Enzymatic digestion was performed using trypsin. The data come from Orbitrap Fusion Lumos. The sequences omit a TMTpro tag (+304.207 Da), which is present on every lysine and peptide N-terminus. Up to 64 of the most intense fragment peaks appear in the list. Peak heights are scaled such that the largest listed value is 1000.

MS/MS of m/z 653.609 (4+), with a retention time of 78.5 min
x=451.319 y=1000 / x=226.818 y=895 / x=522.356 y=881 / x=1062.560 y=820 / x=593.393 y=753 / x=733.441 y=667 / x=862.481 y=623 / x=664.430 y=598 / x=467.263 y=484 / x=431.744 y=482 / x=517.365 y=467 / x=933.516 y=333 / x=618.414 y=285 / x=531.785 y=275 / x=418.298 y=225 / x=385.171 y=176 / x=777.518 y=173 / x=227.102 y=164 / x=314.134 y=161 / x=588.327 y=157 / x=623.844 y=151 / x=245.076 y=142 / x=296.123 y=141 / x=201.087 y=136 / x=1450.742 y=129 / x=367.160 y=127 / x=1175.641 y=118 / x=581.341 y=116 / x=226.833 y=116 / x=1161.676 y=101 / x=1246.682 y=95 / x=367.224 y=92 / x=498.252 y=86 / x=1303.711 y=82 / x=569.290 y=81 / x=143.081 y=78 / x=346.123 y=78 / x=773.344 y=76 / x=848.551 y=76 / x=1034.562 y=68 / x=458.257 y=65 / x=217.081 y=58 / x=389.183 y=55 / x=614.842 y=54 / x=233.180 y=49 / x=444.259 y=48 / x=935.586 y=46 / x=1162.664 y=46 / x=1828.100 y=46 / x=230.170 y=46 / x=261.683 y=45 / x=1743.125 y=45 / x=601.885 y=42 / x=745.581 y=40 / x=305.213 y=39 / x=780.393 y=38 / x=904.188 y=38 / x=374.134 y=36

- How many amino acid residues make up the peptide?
  Its length is 20 residues.

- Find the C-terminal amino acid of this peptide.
  K, lysine.

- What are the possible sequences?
  * LVTDEAELAGM(+15.99)PESALAAAK	99%

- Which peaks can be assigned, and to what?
    143.081 AA internal
  201.087 EA internal
  217.081 TD internal
  227.102 PE internal
  245.076 DE internal
  261.683 y2(2+)
  296.123 PES-18 internal
  305.213 whole tag
  314.134 PES internal
  346.123 TDE internal
  385.171 PESA internal
  389.183 LAGM(+15.99) internal
  418.298 b1
  451.319 y1
  498.252 PESAL internal
  517.365 b2
  522.356 y2
  569.290 PESALA internal
  581.341 y9(2+)
  593.393 y3
  618.414 b3
  664.430 y4
  733.441 b4
  777.518 y5
  848.551 y6
  862.481 b5
  933.516 b6
  935.586 y7
  1034.562 a7
  1062.560 b7
  1161.676 y9
  1175.641 b8
  1246.682 b9
  1303.711 b10
  1450.742 b11

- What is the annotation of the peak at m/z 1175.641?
  You are looking at b8 at m/z 1175.641, which corresponds to the first 8 residues (LVTDEAEL), charge 1+.